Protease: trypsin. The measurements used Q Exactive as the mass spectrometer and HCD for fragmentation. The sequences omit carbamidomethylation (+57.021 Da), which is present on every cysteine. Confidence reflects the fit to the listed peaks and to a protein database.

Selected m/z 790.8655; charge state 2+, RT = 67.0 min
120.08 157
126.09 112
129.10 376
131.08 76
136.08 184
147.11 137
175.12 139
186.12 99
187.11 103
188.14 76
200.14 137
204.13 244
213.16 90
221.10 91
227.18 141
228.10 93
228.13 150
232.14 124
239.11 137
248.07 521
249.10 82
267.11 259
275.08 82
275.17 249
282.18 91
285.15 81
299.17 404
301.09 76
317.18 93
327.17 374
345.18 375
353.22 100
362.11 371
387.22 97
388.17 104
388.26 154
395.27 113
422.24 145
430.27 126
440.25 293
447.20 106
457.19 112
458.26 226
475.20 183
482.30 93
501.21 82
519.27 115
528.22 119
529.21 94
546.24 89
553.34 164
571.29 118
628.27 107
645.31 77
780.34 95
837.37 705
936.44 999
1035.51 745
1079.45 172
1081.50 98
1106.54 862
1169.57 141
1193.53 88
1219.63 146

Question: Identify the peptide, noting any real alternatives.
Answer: SCNLAVVGCTGMVGR (highly likely)

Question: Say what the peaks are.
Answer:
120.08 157 ?
126.09 112 ?
129.10 376 ?
131.08 76 ?
136.08 184 ?
147.11 137 ?
175.12 139 y1
186.12 99 ?
187.11 103 ?
188.14 76 ?
200.14 137 NL-CO internal
204.13 244 ?
213.16 90 ?
221.10 91 ?
227.18 141 ?
228.10 93 ?
228.13 150 NL internal
232.14 124 y2
239.11 137 ?
248.07 521 b2
249.10 82 ?
267.11 259 ?
275.08 82 CN internal
275.17 249 ?
282.18 91 ?
285.15 81 ?
299.17 404 NLA internal
301.09 76 ?
317.18 93 ?
327.17 374 ?
345.18 375 ?
353.22 100 ?
362.11 371 b3
387.22 97 ?
388.17 104 CNL internal
388.26 154 ?
395.27 113 ?
422.24 145 ?
430.27 126 ?
440.25 293 ?
447.20 106 a4
457.19 112 b4-H2O
458.26 226 ?
475.20 183 b4
482.30 93 ?
501.21 82 ?
519.27 115 y5
528.22 119 b5-H2O
529.21 94 b5-NH3
546.24 89 b5
553.34 164 ?
571.29 118 ?
628.27 107 b6-NH3
645.31 77 b6
780.34 95 y7
837.37 705 y8
936.44 999 y9
1035.51 745 y10
1079.45 172 ?
1081.50 98 ?
1106.54 862 y11
1169.57 141 ?
1193.53 88 ?
1219.63 146 y12

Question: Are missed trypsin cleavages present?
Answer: Zero.